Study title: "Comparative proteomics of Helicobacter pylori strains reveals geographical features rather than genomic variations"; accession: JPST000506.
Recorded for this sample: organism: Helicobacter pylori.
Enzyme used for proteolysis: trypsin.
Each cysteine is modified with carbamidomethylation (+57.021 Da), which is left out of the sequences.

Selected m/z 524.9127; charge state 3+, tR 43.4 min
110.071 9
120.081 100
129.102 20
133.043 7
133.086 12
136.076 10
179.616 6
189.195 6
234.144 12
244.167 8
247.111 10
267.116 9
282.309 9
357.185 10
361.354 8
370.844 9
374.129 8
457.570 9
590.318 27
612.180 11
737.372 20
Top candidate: EAEFDIMFGEGISK
Posterior probability: 60%
Peak annotations:
| m/z | ion |
|---|---|
| 234.14 | y2 |
| 590.32 | y6 |
| 737.37 | y7 |
| 129.10 | y1-H2O |
| 120.08 | imm F |